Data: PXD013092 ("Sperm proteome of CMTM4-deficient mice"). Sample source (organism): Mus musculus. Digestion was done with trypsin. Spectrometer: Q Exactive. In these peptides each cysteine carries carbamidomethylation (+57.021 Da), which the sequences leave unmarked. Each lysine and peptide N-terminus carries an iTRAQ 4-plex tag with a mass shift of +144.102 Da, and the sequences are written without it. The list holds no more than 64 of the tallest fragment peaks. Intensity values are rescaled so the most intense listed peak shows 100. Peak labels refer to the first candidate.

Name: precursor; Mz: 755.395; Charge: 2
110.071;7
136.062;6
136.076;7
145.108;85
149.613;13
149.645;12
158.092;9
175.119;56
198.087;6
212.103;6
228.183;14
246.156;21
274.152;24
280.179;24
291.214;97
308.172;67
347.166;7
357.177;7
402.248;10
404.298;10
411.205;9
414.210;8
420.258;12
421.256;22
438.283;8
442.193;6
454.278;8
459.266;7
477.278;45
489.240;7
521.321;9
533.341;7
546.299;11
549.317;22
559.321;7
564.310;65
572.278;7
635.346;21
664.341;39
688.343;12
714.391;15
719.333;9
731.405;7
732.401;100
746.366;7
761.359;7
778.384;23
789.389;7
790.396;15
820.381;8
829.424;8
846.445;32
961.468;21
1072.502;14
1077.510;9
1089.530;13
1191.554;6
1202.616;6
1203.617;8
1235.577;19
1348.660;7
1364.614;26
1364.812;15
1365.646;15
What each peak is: 291.214 y1 +K; 420.258 y2 +E; 477.278 y3 +G; 564.310 y4 +S; 635.346 y5 +A; 732.401 y6 +P; 846.445 y7 +N; 961.468 y8 +D; 1089.530 y9 +Q; 1202.616 y10 +L; 308.172 b1 +Y; 421.256 b2 +L; 549.317 b3 +Q; 664.341 b4 +D; 778.384 b5 +N; 402.248 y2-H2O; 459.266 y3-H2O; 546.299 y4-H2O; 714.391 y6-H2O; 761.359 b5-NH3; 280.179 a1; 521.321 a3; 212.103 int(NP); 357.177 int(LQD); 442.193 int(PASGE); 136.076 immonium Y; 145.108 tag ion; 1203.617 y10 13C
ID: YLQDNPASGEK, very strong, 99%
PTMs: only the fixed ones
Molecular formula: C60[13C]6H104N16[15N]2O22
Calculated monoisotopic mass: 1508.7715 Da
Intensity explained: 65%
Bonds covered: 10 of 10
From protein: Lanosterol 14-alpha demethylase (Cyp51a1, Q8K0C4)
Location: 426-436
Precursor neutral mass: 1508.775 Da
Order taken from the database: none